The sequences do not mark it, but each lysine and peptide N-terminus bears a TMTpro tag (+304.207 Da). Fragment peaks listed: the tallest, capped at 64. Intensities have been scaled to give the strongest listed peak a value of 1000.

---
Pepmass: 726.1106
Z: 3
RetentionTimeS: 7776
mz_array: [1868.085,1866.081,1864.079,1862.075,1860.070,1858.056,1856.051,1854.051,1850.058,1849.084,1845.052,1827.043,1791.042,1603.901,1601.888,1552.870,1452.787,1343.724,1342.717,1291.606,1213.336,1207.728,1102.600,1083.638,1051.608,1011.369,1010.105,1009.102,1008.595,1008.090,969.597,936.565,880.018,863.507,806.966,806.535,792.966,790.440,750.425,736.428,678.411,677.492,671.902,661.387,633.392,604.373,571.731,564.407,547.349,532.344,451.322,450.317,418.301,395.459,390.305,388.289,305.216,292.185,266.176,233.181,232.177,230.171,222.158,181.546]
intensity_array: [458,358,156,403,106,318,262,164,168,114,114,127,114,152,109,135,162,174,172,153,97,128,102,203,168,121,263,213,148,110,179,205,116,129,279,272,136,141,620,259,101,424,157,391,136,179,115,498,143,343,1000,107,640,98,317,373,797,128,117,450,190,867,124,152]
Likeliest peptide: LNEKNYELLK
Conf.: secure, 99%
Modifications: only the fixed ones
Elemental formula: C81[13C]21H169N17[15N]6O27
Monoisotopic mass: 2175.3085 Da
Error: +0.7 ppm
Backbone bonds with an ion: 9 of 9
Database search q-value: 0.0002
Order taken from the database: none
Peak labels: 451.32 [y1] | 305.22 [intact tag] | 418.30 [b1] | 750.43 [b7 2+] | 564.41 [y2] | 677.49 [y3] | 661.39 [b3] | 532.34 [b2] | 390.31 [a1] | 806.97 [b8 2+] | 806.54 [y4] | 1083.64 [y6] | 604.37 [b5 2+] | 969.60 [y5] | 547.35 [b4 2+] | 790.44 [int(NEKN)] | 633.39 [a3] | 863.51 [b9 2+] | 1207.73 [b5] | 880.02 [y9 2+]

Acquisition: The biological material was derived from Mus musculus. Cortex synaptic (Triton-insoluble) fraction; urea/thiourea extraction, barocycler trypsin digestion, TMTpro 16plex labelling, high-pH reversed-phase fractionation with concatenation; nanoLC C18 on Orbitrap Eclipse with FAIMS (CV -45/-60/-75), HCD MS2. Recorded for this sample: strain: Ts65Dn x B6C3F1 offspring; material: cerebral cortex synaptic fraction; extract: Triton-insoluble synaptic fraction. The peptides come from proteins digested with trypsin.